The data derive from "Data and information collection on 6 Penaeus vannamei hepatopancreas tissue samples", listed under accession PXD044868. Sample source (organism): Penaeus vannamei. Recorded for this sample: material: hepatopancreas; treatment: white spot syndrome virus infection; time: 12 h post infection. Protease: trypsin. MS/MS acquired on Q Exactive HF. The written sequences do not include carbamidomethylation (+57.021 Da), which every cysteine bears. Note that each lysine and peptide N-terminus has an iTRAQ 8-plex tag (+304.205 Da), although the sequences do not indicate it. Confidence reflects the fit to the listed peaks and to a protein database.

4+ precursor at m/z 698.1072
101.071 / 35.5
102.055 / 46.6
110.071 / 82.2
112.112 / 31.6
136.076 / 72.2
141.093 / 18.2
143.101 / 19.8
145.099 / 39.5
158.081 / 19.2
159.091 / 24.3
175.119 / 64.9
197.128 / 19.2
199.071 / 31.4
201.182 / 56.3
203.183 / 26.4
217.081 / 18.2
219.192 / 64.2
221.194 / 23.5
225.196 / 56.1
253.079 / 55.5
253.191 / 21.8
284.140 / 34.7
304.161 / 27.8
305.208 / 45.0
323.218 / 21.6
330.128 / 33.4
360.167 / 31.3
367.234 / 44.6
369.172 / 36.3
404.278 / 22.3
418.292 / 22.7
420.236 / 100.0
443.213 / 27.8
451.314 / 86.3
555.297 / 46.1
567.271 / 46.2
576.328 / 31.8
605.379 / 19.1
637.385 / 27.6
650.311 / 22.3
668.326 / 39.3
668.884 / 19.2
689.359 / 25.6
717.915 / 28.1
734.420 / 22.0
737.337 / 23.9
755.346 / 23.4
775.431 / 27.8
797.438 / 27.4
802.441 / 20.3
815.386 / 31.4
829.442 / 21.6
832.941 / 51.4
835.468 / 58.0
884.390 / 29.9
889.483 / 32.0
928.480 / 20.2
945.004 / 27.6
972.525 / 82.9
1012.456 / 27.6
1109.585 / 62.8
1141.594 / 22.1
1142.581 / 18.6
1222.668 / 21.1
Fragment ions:
  101.071 Imm-Q
  102.055 Imm-E
  110.071 Imm-H
  175.119 y1
  199.071 internal SE-H2O
  217.081 internal SE
  330.128 internal DDV
  420.236 b1
  443.213 internal LDDV
  555.297 y9(2+)
  567.271 b2
  605.379 y5
  650.311 b3-H2O
  668.326 b3
  717.915 y12(2+)
  734.420 y6
  737.337 b4-H2O
  775.431 y13(2+)
  832.941 y14(2+)
  835.468 y7
  884.390 b5
  889.483 y15(2+)
  945.004 y16-NH3(2+)
  972.525 y8
  1012.456 b6
  1109.585 y9
  1222.668 y10
ID: DM[Oxidation]TSEQLDDVLLHHTEIVFAR, probability 0.99
Chemical formula: C114[13C]7H193N32[15N]O40S; Share of listed intensity explained: 48%